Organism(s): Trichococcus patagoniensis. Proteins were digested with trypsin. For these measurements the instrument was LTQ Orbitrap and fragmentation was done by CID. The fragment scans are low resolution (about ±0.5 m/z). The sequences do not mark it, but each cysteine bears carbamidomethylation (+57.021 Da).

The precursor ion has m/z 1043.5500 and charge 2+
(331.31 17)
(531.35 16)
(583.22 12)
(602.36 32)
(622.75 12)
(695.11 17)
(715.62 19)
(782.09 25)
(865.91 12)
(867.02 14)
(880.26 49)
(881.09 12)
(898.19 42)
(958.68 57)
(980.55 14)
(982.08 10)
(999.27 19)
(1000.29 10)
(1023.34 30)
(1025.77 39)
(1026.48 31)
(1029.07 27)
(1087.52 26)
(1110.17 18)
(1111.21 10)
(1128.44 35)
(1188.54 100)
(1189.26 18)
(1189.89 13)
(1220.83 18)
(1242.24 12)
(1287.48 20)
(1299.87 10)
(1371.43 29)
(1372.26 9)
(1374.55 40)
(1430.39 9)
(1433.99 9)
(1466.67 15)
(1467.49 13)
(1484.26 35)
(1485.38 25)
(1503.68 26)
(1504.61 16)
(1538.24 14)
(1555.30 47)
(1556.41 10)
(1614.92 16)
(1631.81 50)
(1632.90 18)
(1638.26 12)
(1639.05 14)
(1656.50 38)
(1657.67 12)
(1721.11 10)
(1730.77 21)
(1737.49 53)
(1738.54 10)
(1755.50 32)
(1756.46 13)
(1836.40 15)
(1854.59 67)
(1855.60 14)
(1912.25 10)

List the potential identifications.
{"AGNLVQESVTENEIATVVGR": "99%"}

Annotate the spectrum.
1188.54 y11 | 1854.59 b18 | 958.68 y9 | 1631.81 y15 | 880.26 b9-18 | 898.19 b9 | 1374.55 y13 | 1656.50 b16 | 1128.44 b11 | 1755.50 b17 | 602.36 y6 | 1371.43 b13 | 1503.68 y14 | 1087.52 y10 | 782.09 b8-17 | 1730.77 y16 | 1287.48 y12 | 999.27 b10 | 1632.90 y15 iso1 | 695.11 b7-17 | 1504.61 y14 iso1 | 531.35 y5 | 1466.67 b14-18 | 1855.60 b18 iso1 | 1756.46 b17 iso1 | 865.91 y16^2 | 1242.24 b12 | 1657.67 b16 iso1 | 583.22 b6 | 881.09 b9-18 iso1 | 1000.29 b10 iso1 | 1372.26 b13 iso1